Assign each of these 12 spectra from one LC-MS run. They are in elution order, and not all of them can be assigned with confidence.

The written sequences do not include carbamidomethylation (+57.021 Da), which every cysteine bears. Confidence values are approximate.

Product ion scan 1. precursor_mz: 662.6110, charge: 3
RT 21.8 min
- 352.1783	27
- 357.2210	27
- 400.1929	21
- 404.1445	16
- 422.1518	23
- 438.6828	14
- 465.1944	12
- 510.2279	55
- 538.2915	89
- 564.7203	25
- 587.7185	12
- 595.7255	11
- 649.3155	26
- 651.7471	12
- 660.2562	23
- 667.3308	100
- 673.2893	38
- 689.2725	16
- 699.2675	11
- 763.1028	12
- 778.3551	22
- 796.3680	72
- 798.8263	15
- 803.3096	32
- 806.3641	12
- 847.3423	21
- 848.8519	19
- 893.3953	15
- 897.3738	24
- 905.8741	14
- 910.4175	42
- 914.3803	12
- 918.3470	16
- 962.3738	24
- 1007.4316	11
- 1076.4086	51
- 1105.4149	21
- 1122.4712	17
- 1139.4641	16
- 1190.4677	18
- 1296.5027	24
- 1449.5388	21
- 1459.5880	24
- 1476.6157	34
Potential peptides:
1) ATDVHYCDNNEEYEVK (high)
Elemental formula: C83H120N22O33S | Order not fixed by the main ion series: A1-C7, Y13-K16
Ions assigned:
538.29,y4
595.73,b10²⁺
649.32,y5-H2O
651.75,b11-NH3²⁺
660.26,b11²⁺
667.33,y5
778.36,y6-H2O
796.37,y6
847.34,b7
893.40,y7-NH3
910.42,y7
962.37,b8
1007.43,y8-NH3
1076.41,b9
1122.47,y9-NH3
1139.46,y9
1190.47,b10

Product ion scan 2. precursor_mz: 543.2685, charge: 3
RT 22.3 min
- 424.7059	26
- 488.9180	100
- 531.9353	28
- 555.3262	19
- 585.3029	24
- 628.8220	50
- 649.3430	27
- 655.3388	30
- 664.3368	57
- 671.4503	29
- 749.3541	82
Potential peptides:
1) YHASAIHVPGPEVAR with an aluminium ion in place of three protons (+23.958 Da); the site is not settled (low)
Ions assigned:
424.71,y8²⁺
585.30,y11²⁺
628.82,y12²⁺
655.34,y13-H2O²⁺
664.34,y13²⁺
749.35,y7

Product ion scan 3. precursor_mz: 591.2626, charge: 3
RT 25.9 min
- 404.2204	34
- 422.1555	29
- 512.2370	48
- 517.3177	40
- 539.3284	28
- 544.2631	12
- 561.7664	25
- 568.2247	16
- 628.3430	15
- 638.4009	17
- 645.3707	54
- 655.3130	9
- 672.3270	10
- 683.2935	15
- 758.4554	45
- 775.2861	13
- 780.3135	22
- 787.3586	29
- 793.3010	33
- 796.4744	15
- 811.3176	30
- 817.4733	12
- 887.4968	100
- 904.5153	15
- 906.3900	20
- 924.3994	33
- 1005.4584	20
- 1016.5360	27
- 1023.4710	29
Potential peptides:
1) YDDNAAVVIDQEGNPK and an aluminium ion in place of three protons (+23.958 Da), position not fixed by the fragments (low)
Ions assigned:
512.24,y9²⁺
544.26,y5
561.77,y10²⁺
655.31,y6-NH3
672.33,y6
793.30,y7-H2O
811.32,y7
906.39,y8-H2O
924.40,y8
1005.46,y9-H2O
1023.47,y9

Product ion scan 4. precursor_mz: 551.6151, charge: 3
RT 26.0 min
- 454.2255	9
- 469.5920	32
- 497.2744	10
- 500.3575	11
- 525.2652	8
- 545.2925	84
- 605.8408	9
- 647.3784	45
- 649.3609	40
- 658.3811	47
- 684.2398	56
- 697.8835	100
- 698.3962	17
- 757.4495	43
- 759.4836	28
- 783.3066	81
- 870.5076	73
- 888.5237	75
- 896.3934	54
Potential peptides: unassigned

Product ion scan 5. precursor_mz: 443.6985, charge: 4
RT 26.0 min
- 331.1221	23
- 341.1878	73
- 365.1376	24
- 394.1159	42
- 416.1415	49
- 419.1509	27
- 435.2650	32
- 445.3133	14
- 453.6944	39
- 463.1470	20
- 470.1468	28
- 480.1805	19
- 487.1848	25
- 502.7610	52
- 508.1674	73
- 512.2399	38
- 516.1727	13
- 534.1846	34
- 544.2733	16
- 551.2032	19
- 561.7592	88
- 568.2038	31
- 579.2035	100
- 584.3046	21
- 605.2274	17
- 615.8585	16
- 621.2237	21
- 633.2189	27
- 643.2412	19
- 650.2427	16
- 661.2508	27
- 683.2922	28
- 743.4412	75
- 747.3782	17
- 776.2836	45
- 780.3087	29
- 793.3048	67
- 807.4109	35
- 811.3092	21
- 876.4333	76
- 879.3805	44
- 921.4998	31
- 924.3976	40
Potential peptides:
1) YDDNAAVVIDQEGNPK with an aluminium ion in place of three protons (+23.958 Da) (unlocalised) (low)
Ions assigned:
416.14,int(DDNA)
453.69,y8-H2O²⁺
508.17,b4
512.24,y9²⁺
544.27,y5
579.20,b5
633.22,b6-NH3
650.24,b6
793.30,y7-H2O
811.31,y7
924.40,y8

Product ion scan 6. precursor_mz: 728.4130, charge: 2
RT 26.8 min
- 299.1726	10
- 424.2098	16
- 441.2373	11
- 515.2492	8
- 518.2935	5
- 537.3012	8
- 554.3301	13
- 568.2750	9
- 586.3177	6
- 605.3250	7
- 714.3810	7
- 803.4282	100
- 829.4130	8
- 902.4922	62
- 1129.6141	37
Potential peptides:
1) AAALNIVPTSTGAAKA (high)
Elemental formula: C63H110N18O21 | Order not fixed by the main ion series: A1-L4, N5-I6, P8-T9, T11-A16
Ions assigned:
299.17,int(ALN)
515.25,int(PTSTGA)
518.29,y6
537.30,b6-NH3
554.33,b6
605.33,y7
803.43,y9
902.49,y10
1129.61,y12

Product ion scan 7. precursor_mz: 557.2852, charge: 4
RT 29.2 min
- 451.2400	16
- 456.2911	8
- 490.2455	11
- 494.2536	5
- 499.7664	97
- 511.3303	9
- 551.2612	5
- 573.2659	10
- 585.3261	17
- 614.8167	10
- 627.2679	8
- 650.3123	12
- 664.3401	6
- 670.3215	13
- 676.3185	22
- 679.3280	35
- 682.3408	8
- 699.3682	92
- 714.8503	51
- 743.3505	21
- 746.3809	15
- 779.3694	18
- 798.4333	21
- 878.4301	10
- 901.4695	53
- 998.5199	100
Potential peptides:
1) VK[Methyl]VDENVAETEPPKWWER (very low)
2) VKVD[Methyl]ENVAETEPPKWWER (very low)
3) VKVDE[Methyl]NVAETEPPKWWER (very low)
The peaks do not settle the modification site.
Ions assigned for the first candidate:
451.24,y6²⁺
490.25,y3
499.77,b9²⁺
585.33,b5
614.82,b11²⁺
670.32,y10-H2O²⁺
676.32,y4
679.33,y10²⁺
682.34,b6-NH3
699.37,b6
714.85,y11²⁺
798.43,b7
901.47,y6
998.52,b9

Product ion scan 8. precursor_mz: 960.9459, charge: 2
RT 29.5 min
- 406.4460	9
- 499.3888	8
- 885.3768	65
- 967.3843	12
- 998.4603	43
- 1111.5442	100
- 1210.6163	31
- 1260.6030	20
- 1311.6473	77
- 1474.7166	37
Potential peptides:
1) NTCAYTVIISTSCSSTR (high)
Elemental formula: C77H129N23O30S2 | Order not fixed by the main ion series: N1-A4, Y5-T6, S10-R17
Ions assigned:
885.38,y8
998.46,y9
1111.54,y10
1210.62,y11
1474.72,y13

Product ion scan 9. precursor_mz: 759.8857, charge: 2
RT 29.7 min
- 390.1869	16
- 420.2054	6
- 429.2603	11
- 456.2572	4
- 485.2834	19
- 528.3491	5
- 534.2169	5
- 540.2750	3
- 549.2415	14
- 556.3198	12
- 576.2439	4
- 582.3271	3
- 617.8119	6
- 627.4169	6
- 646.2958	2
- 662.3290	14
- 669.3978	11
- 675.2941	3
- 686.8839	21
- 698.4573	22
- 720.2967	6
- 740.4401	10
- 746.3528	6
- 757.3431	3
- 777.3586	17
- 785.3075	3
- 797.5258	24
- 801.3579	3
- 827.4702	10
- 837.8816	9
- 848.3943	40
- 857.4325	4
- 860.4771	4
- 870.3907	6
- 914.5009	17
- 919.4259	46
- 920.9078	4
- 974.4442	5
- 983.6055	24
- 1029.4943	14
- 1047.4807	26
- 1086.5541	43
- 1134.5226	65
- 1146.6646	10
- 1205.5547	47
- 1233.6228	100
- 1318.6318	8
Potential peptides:
1) SLLASQAADIEACR[Methyl] (moderate)
2) SLLASQAADIE[Methyl]ACR (very low)
The peaks do not settle the modification site.
Ions assigned for the first candidate:
420.21,y3
549.24,y4
582.33,b6-H2O
662.33,y5
777.36,y6
848.39,y7
857.43,b9
919.43,y8
1029.49,y9-H2O
1047.48,y9
1134.52,y10
1205.55,y11
1318.63,y12

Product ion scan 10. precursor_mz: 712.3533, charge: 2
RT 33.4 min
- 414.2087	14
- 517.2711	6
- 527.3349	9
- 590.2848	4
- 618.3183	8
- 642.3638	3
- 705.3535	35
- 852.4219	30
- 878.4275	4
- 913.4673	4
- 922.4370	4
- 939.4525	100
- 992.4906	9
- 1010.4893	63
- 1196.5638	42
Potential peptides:
1) LNWASFSTGEK[Formyl]R (moderate)
2) INWASFSTGEK[Formyl]R (very low)
The sequence fits with Ile and with Leu.
Ions assigned for the first candidate:
414.21,b3
517.27,y4
618.32,y5
705.35,y6
852.42,y7
922.44,y8-NH3
939.45,y8
992.49,y9-H2O
1010.49,y9
1196.56,y10

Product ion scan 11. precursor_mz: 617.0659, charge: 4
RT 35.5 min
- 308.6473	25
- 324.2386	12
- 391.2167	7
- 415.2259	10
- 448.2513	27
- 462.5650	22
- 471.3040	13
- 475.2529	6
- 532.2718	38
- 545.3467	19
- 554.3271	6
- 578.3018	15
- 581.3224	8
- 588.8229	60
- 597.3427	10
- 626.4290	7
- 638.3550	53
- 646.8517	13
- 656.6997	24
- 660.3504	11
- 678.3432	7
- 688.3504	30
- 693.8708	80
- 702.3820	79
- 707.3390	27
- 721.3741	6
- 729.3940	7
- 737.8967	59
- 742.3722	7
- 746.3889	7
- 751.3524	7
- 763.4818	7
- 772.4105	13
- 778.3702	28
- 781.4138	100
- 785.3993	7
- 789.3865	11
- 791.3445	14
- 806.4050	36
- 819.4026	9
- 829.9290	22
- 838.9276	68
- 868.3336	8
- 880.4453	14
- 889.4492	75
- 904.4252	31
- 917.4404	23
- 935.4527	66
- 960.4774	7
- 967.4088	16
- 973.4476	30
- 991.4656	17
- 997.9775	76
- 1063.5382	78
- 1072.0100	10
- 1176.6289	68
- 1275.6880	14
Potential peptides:
1) LPLFGCTDSAQVLKEVEE[Methyl]CKK (low)
2) LPLFGCTDSAQVLKEVEECK[Methyl]K (low)
3) LPLFGCTDSAQVLKEVE[Methyl]ECKK (very low)
The peaks do not settle the modification site.
Ions assigned for the first candidate:
471.30,b4
532.27,y8²⁺
578.30,y4
588.82,y9²⁺
638.36,y10²⁺
660.35,a6
688.35,b6
693.87,y11-NH3²⁺
702.38,y11²⁺
707.34,y5
729.39,y12-NH3²⁺
737.90,y12²⁺
772.41,y13-H2O²⁺
781.41,y13²⁺
789.39,b7
806.41,y6
829.93,y14-H2O²⁺
838.93,y14²⁺
880.45,y15-H2O²⁺
889.45,y15²⁺
904.43,b8
917.44,y7-H2O
935.45,y7
960.48,y16-H2O²⁺
973.45,b9-H2O
991.47,b9
997.98,y17²⁺
1063.54,y8
1176.63,y9
1275.69,y10

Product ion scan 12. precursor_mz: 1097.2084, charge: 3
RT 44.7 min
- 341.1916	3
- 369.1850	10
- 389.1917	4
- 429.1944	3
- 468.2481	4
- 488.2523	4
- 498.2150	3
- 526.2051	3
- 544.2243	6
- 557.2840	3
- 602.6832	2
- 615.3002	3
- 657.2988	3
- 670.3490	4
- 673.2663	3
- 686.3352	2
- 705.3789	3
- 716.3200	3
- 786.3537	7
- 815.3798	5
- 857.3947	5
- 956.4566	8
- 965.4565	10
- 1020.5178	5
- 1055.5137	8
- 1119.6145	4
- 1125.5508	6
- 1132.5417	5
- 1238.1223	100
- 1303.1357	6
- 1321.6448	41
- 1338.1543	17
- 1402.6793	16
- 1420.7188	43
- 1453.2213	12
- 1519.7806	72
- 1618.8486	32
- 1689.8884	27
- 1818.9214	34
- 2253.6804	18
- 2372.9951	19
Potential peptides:
1) AESVVEAEPETTDIEAVVVSDVSEVTEEKAK (high)
Elemental formula: C139H229N33O58 | Order not fixed by the main ion series: A1-V5, P9-I14, S20-V22, S23-V25, T26-K31
Ions assigned:
429.19,int(VEAE)
468.25,b5-H2O
544.22,int(PETTD)
615.30,b6
686.34,b7
705.38,y6
815.38,b8
1020.52,y9
1238.12,y23²⁺
1321.64,y12
1338.15,y25²⁺
1402.68,y26²⁺
1420.72,y13
1519.78,y14
1618.85,y15
1689.89,y16
1818.92,y17

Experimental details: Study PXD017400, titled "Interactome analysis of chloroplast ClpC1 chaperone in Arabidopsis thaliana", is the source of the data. The biological material was derived from Arabidopsis thaliana. Conditions of this sample: material: rosette leaf, StrepTactin affinity eluate. The proteins had been digested by trypsin. The mass spectrometer used for acquisition was Q Exactive.